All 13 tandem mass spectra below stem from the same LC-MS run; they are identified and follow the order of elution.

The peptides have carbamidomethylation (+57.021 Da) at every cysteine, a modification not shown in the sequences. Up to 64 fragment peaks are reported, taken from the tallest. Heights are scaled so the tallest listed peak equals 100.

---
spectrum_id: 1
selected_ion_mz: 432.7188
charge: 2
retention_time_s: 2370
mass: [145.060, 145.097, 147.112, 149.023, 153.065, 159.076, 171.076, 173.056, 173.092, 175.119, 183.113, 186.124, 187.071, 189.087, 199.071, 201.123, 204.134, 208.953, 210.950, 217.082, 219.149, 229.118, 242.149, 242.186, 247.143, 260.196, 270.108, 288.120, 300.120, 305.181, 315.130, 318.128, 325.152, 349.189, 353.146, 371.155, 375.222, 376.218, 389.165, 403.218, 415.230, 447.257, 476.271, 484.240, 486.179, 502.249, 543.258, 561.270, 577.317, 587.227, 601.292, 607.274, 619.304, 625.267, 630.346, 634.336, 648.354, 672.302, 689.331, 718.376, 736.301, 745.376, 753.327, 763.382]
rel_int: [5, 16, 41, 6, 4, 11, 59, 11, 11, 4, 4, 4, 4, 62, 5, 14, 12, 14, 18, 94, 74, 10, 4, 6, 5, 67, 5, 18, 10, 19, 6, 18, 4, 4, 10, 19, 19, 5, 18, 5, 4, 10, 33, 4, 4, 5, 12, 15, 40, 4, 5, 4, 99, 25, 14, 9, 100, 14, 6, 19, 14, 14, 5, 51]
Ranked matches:
#1 TDATTDLK (almost certain, 99%)
Modified residues: none; Backbone bonds with an ion: 7 of 7; Measured neutral mass: 863.423 Da
Annotated peaks:
- 145.097: internal AT-28
- 147.112: y1
- 159.076: internal DA-28
- 173.092: internal AT
- 187.071: internal DA
- 189.087: a2
- 199.071: b2-18
- 201.123: internal DL-28
- 217.082: b2
- 229.118: internal DL
- 242.186: y2-18
- 260.196: y2
- 270.108: b3-18
- 288.120: b3
- 300.120: internal TTD-18
- 318.128: internal TTD
- 371.155: b4-18
- 375.222: y3
- 389.165: b4
- 476.271: y4
- 577.317: y5
- 587.227: b6-18
- 630.346: y6-18
- 648.354: y6
- 745.376: y7-18
- 763.382: y7

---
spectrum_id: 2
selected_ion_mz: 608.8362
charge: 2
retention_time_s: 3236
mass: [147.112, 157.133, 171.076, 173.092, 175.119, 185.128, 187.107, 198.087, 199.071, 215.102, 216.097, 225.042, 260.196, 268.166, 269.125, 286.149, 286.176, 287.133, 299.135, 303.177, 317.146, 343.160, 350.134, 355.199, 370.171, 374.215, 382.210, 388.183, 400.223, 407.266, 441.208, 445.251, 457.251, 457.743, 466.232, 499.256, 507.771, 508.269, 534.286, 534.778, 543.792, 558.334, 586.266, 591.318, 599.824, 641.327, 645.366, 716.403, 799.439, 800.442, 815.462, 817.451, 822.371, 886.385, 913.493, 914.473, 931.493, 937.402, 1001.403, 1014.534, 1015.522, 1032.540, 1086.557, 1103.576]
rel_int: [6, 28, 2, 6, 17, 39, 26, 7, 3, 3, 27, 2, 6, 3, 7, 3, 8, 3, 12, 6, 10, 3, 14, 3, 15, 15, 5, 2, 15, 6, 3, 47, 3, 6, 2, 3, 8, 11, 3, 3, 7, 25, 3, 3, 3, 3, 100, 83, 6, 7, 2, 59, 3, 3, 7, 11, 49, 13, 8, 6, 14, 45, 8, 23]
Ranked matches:
#1 IATNTASIAAQR (almost certain, 99%)
Modified residues: none; Backbone bonds with an ion: 11 of 11; Measured neutral mass: 1215.658 Da
Annotated peaks:
- 157.133: a2
- 173.092: internal AT
- 175.119: y1
- 185.128: b2
- 198.087: internal TN-18
- 216.097: internal TN
- 268.166: b3-18
- 269.125: internal ATN-18
- 286.149: y2-17
- 286.176: b3
- 287.133: internal ATN
- 299.135: internal TNT-18
- 303.177: y2
- 317.146: internal TNT
- 374.215: y3
- 382.210: b4-18
- 388.183: internal ATNT
- 445.251: y4
- 507.771: y10-18^2
- 558.334: y5
- 599.824: parent-18^2
- 641.327: b7-18
- 645.366: y6
- 716.403: y7
- 799.439: y8-18
- 817.451: y8
- 914.473: y9-17
- 931.493: y9
- 1014.534: y10-18
- 1015.522: y10-17
- 1032.540: y10
- 1086.557: y11-17
- 1103.576: y11

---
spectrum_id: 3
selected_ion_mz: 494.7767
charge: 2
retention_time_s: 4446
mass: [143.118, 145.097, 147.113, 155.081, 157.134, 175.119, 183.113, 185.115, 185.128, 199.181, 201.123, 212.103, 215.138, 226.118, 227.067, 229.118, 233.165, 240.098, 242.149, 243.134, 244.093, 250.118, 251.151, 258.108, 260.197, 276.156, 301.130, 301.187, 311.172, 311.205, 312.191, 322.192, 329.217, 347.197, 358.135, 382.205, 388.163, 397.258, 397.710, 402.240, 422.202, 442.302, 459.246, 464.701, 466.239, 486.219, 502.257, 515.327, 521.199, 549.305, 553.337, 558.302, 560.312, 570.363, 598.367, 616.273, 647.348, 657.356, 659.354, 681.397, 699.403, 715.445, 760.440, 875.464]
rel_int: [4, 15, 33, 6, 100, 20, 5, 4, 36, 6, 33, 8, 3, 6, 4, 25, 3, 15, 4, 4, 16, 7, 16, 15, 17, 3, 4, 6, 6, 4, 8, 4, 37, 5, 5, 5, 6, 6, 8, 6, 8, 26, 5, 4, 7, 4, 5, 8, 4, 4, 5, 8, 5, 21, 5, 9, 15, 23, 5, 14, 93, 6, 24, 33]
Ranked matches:
#1 IDLSYHLK (almost certain, 99%)
Modified residues: none; Backbone bonds with an ion: 7 of 7; Measured neutral mass: 987.539 Da
Annotated peaks:
- 147.113: y1
- 201.123: a2
- 229.118: b2
- 260.197: y2
- 388.163: internal SYH
- 397.258: y3
- 560.312: y4
- 647.348: y5
- 760.440: y6
- 875.464: y7

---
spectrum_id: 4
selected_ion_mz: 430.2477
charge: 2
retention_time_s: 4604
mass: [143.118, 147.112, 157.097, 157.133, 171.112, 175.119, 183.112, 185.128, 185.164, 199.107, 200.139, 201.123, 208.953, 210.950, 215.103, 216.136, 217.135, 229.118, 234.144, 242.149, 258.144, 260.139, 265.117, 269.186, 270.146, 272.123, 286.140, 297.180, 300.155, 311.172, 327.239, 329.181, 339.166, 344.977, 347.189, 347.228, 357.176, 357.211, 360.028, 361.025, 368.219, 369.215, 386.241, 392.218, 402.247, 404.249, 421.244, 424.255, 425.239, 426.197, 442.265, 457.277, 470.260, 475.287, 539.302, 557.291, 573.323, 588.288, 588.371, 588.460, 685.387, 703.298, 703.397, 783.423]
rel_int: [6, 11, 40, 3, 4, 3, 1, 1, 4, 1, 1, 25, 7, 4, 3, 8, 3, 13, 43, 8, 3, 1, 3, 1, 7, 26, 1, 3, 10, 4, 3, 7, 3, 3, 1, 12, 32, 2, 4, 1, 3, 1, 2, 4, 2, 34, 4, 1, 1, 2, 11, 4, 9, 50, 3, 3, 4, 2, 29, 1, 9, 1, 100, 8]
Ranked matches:
#1 GVDLAGLSK (almost certain, 99%)
Modified residues: none; Backbone bonds with an ion: 7 of 8; Measured neutral mass: 858.481 Da
Annotated peaks:
- 143.118: internal GL-28
- 147.112: y1
- 157.097: b2
- 157.133: internal LA-28
- 171.112: internal GL
- 183.112: internal LS-18
- 185.128: internal LA
- 201.123: internal LS
- 215.103: internal VD
- 216.136: y2-18
- 229.118: internal DL
- 234.144: y2
- 242.149: internal LAG
- 258.144: internal GLS
- 272.123: b3
- 300.155: internal DLA
- 329.181: internal AGLS
- 347.228: y3
- 357.176: internal DLAG
- 386.241: y4-18
- 404.249: y4
- 421.244: parent-18^2
- 457.277: y5-18
- 475.287: y5
- 588.371: y6
- 685.387: y7-18
- 703.397: y7

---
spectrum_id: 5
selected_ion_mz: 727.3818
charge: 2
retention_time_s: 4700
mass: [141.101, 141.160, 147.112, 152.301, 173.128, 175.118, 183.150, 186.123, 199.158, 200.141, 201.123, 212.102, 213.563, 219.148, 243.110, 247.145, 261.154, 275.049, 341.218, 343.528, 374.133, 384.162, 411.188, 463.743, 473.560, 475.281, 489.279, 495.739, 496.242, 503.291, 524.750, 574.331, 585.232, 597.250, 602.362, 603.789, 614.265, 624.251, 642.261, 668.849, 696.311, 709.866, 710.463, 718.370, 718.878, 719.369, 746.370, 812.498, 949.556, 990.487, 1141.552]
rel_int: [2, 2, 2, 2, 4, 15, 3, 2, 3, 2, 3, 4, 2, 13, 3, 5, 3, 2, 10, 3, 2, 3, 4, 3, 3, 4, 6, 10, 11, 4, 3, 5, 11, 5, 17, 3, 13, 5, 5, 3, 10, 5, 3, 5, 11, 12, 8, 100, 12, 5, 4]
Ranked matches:
#1 EFNNHPILSLNR (highly likely, 90%)
Modified residues: none; Backbone bonds with an ion: 5 of 11; Measured neutral mass: 1452.749 Da
Annotated peaks:
- 173.128: internal LS-28
- 175.118: y1
- 201.123: internal LS
- 374.133: b3-17
- 475.281: y8^2
- 489.279: y4
- 602.362: y5
- 614.265: a5
- 624.251: b5-18
- 642.261: b5
- 718.370: parent-18^2
- 812.498: y7
- 949.556: y8

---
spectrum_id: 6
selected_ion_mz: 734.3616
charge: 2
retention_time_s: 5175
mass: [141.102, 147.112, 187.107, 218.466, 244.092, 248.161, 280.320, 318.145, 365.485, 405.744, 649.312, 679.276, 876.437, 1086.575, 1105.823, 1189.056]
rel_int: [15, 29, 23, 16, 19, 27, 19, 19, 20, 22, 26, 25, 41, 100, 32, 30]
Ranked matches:
#1 FSM(+15.99)PLNIGAASDTK (highly likely, 90%)
Modified residues: oxidation on M3; Backbone bonds with an ion: 5 of 13; Measured neutral mass: 1466.709 Da
Annotated peaks:
- 147.112: y1
- 248.161: y2
- 318.145: b3-64
- 649.312: y7
- 876.437: b8
- 1086.575: y11

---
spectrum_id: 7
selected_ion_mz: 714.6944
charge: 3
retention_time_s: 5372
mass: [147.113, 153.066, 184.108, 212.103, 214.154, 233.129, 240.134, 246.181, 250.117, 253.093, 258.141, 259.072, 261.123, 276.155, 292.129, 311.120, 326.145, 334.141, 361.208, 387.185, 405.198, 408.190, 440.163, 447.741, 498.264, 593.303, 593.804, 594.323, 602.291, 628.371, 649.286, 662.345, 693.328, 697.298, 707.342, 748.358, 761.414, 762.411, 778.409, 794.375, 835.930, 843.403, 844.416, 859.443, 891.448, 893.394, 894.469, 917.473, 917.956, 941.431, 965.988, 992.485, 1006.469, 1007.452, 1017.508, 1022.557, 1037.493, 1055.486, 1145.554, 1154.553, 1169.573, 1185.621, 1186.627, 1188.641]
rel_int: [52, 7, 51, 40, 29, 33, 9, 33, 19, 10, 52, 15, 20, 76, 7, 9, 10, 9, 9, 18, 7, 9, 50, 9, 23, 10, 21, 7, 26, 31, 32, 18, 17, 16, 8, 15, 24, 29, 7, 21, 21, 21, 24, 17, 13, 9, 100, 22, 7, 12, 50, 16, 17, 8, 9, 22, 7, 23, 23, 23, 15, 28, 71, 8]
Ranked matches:
#1 NPPYFEGMALKPEAVHDVK (almost certain, 99%)
Modified residues: none; Backbone bonds with an ion: 9 of 18; Measured neutral mass: 2141.061 Da
Annotated peaks:
- 147.113: y1
- 184.108: a2
- 212.103: b2
- 246.181: y2
- 292.129: b3-17
- 334.141: internal FEG
- 361.208: y3
- 408.190: internal PYF
- 447.741: y8^2
- 498.264: y4
- 835.930: y15^2
- 894.469: y8
- 917.473: y16^2
- 965.988: y17^2
- 1022.557: y9

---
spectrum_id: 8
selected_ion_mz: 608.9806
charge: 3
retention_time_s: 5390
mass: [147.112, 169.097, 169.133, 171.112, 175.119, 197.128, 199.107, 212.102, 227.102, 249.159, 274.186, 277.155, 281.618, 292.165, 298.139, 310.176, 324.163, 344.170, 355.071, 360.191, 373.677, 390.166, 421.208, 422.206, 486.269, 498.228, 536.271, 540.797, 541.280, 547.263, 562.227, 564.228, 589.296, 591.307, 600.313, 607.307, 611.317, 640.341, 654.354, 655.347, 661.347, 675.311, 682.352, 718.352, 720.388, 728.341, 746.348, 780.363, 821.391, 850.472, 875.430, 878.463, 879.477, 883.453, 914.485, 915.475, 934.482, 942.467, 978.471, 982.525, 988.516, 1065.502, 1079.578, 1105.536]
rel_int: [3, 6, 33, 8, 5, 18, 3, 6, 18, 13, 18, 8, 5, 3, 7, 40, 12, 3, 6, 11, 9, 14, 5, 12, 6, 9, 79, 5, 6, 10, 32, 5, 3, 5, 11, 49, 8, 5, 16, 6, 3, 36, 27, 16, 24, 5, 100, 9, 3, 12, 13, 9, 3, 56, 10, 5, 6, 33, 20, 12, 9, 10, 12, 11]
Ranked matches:
#1 M(+15.99)REEIAPVYLAPEYK (almost certain, 99%)
Modified residues: oxidation on M1; Backbone bonds with an ion: 10 of 14; Measured neutral mass: 1823.920 Da
Annotated peaks:
- 147.112: y1
- 169.097: internal AP
- 169.133: internal PV-28
- 197.128: internal PV
- 199.107: internal PE-28
- 227.102: internal PE
- 249.159: internal YL-28
- 277.155: internal YL
- 281.618: b4^2
- 292.165: y2-18
- 298.139: internal APE
- 310.176: y2
- 360.191: internal PVY
- 373.677: b6^2
- 390.166: internal PEY
- 421.208: y3-18
- 422.206: b7^2
- 498.228: b4-64
- 536.271: y4
- 562.227: b4
- 589.296: y5-18
- 607.307: y5
- 611.317: b5-64
- 675.311: b5
- 682.352: b6-64
- 718.352: a6
- 720.388: y6
- 728.341: b6-18
- 746.348: b6
- 883.453: y7
- 942.467: b8
- 982.525: y8
- 1079.578: y9
- 1105.536: b9

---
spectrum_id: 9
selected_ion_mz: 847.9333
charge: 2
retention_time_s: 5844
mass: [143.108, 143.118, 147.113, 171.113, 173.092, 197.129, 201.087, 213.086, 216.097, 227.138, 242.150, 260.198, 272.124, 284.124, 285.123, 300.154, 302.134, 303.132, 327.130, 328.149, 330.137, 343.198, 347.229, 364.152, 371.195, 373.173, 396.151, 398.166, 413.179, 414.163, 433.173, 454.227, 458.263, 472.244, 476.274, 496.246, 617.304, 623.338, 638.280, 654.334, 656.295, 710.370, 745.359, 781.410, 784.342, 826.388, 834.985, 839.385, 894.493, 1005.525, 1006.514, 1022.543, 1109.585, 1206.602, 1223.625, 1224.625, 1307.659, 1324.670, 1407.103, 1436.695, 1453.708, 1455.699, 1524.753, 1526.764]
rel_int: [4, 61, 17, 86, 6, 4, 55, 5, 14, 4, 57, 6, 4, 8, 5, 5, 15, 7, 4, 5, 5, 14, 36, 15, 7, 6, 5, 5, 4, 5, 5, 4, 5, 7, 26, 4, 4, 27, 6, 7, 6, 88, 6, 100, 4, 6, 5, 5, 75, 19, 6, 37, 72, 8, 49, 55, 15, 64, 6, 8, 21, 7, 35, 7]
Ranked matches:
#1 AVAETNSQLASFESIK (almost certain, 99%)
Modified residues: none; Backbone bonds with an ion: 14 of 15; Measured neutral mass: 1693.852 Da
Annotated peaks:
- 143.118: a2
- 147.113: y1
- 171.113: b2
- 173.092: internal AE-28
- 201.087: internal AE
- 216.097: internal TN
- 242.150: b3
- 260.198: y2
- 284.124: internal AET-18
- 300.154: internal VAE
- 302.134: internal AET
- 303.132: internal TNS
- 343.198: a4
- 347.229: y3
- 364.152: internal SFE
- 371.195: b4
- 454.227: b5-18
- 458.263: y4-18
- 472.244: b5
- 476.274: y4
- 623.338: y5
- 654.334: y12-17^2
- 656.295: b7-17
- 710.370: y6
- 781.410: y7
- 784.342: b8-17
- 894.493: y8
- 1005.525: y9-17
- 1022.543: y9
- 1109.585: y10
- 1206.602: y11-17
- 1223.625: y11
- 1224.625: y11 iso1
- 1307.659: y12-17
- 1324.670: y12
- 1436.695: y13-17
- 1453.708: y13
- 1524.753: y14

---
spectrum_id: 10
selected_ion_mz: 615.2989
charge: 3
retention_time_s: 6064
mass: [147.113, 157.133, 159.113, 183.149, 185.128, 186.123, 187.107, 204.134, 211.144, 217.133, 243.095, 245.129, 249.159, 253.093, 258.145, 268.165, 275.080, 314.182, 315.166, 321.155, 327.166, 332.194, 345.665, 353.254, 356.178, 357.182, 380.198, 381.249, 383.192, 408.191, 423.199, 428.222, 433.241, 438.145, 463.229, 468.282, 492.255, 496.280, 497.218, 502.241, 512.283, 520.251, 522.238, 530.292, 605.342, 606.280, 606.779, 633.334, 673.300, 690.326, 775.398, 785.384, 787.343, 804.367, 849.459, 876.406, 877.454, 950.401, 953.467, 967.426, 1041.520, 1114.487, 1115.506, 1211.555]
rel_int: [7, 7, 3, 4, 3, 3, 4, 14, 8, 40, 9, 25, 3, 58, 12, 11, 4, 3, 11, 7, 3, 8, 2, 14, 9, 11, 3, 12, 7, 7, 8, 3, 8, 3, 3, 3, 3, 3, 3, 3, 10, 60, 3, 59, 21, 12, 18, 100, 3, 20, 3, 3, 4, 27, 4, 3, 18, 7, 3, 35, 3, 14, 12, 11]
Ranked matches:
#1 HDPLGIPFYNCPTQGK (almost certain, 99%)
Modified residues: only the fixed ones; Backbone bonds with an ion: 13 of 15; Measured neutral mass: 1842.875 Da
Annotated peaks:
- 147.113: y1
- 183.149: internal PL-28
- 186.123: y2-18
- 187.107: y2-17
- 204.134: y2
- 211.144: internal PL
- 217.133: internal PF-28
- 245.129: internal PF
- 253.093: b2
- 268.165: internal PLG
- 275.080: internal NC
- 314.182: y3-18
- 315.166: y3-17
- 327.166: internal PTQ
- 332.194: y3
- 345.665: y6^2
- 381.249: internal PLGI
- 383.192: internal DPLG
- 408.191: internal PFY
- 433.241: y4
- 438.145: internal YNC
- 463.229: b4
- 492.255: a5
- 502.241: b5-18
- 512.283: y5-18
- 520.251: b5
- 522.238: internal PFYN
- 530.292: y5
- 605.342: a6
- 606.280: y10^2
- 606.779: y10^2 iso1
- 633.334: b6
- 673.300: y6-17
- 690.326: y6
- 787.343: y7-17
- 804.367: y7
- 849.459: a8
- 877.454: b8
- 950.401: y8-17
- 967.426: y8
- 1114.487: y9
- 1211.555: y10

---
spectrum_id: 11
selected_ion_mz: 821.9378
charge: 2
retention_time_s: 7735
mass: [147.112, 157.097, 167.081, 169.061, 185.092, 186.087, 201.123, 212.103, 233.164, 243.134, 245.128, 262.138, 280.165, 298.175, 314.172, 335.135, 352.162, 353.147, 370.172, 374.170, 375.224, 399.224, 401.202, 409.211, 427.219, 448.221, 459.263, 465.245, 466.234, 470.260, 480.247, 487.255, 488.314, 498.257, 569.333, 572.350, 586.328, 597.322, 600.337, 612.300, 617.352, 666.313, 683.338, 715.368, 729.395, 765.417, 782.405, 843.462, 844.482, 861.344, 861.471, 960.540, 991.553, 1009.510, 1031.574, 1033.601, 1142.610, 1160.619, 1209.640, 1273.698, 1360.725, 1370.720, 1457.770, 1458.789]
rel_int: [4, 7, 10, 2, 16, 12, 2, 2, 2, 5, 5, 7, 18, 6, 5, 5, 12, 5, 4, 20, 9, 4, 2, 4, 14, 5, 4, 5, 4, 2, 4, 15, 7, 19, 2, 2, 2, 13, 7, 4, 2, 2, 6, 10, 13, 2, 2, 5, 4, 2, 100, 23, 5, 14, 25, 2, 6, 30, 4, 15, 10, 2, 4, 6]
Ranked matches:
#1 ANPSLEAVPFEILDK (almost certain, 99%)
Modified residues: none; Backbone bonds with an ion: 12 of 14; Measured neutral mass: 1641.861 Da
Annotated peaks:
- 147.112: y1
- 157.097: internal PS-28
- 167.081: internal PS-18
- 169.061: b2-17
- 185.092: internal PS
- 186.087: b2
- 201.123: internal SL
- 212.103: internal NP
- 243.134: internal LE
- 245.128: internal PF
- 262.138: y2
- 280.165: internal PSL-18
- 298.175: internal PSL
- 314.172: internal LEA
- 352.162: b4-18
- 353.147: b4-17
- 370.172: b4
- 374.170: internal PFE
- 375.224: y3
- 401.202: internal SLEA
- 427.219: internal PSLE
- 465.245: b5-18
- 466.234: b5-17
- 487.255: internal PFEI
- 488.314: y4
- 498.257: internal PSLEA
- 597.322: internal PSLEAV
- 600.337: internal PFEIL
- 612.300: b6
- 617.352: y5
- 666.313: b7-17
- 683.338: b7
- 715.368: internal PFEILD
- 729.395: y13^2
- 782.405: b8
- 843.462: y7-18
- 861.471: y7
- 960.540: y8
- 1009.510: b10-17
- 1031.574: y9
- 1142.610: y10-18
- 1160.619: y10
- 1273.698: y11
- 1360.725: y12
- 1457.770: y13

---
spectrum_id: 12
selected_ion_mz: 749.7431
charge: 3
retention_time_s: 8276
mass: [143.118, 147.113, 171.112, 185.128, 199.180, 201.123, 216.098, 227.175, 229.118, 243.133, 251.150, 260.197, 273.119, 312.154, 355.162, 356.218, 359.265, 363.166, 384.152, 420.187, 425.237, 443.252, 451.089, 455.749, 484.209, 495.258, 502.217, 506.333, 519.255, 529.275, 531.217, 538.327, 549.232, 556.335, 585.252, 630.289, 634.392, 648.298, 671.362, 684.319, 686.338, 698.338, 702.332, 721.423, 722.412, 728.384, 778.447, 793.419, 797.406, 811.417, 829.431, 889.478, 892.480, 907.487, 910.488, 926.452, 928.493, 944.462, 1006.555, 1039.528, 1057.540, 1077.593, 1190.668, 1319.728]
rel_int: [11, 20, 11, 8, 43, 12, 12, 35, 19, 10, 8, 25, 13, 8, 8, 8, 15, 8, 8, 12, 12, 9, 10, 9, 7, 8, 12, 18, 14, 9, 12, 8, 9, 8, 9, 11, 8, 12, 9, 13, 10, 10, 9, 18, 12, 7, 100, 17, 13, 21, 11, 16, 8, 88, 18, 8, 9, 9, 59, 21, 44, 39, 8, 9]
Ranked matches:
#1 ILESIDGTVEIAVEGSQFVLK (almost certain, 99%)
Modified residues: none; Backbone bonds with an ion: 19 of 20; Measured neutral mass: 2246.207 Da
Annotated peaks:
- 143.118: internal AV-28
- 147.113: y1
- 171.112: internal AV
- 185.128: internal IA
- 199.180: a2
- 201.123: internal SI
- 216.098: internal SQ
- 227.175: b2
- 229.118: internal ID
- 243.133: internal LE
- 260.197: y2
- 273.119: internal GSQ
- 356.218: b3
- 359.265: y3
- 363.166: internal SQF
- 420.187: internal GSQF
- 425.237: b4-18
- 443.252: b4
- 506.333: y4
- 538.327: b5-18
- 556.335: b5
- 634.392: y5
- 671.362: b6
- 721.423: y6
- 728.384: b7
- 778.447: y7
- 811.417: b8-18
- 829.431: b8
- 889.478: y8-18
- 907.487: y8
- 910.488: b9-18
- 928.493: b9
- 1006.555: y9
- 1039.528: b10-18
- 1057.540: b10
- 1077.593: y10
- 1190.668: y11
- 1319.728: y12

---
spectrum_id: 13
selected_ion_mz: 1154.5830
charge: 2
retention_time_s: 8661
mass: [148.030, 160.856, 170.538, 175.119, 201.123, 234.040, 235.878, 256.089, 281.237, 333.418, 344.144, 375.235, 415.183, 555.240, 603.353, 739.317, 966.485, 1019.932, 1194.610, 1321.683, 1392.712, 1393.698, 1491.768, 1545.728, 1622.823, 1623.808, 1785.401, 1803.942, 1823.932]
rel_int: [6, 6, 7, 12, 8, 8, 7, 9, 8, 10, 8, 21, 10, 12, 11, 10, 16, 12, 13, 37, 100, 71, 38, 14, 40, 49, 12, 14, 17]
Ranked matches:
#1 ADLDASLMVAQQVEAYLDTVR (highly likely, 90%)
Modified residues: none; Backbone bonds with an ion: 8 of 20; Measured neutral mass: 2307.151 Da
Annotated peaks:
- 175.119: y1
- 201.123: internal SL
- 344.144: internal DLD
- 375.235: y3
- 415.183: b4
- 555.240: b6-18
- 966.485: y8
- 1321.683: y11
- 1392.712: y12
- 1491.768: y13
- 1622.823: y14

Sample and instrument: Experimental condition: organism: Bdellovibrio bacteriovorus; material: cells; extract: whole cell extract; method: Q Exactive, HCD, 120 min gradient. Proteins were cut into peptides with trypsin. Dissociation method: HCD.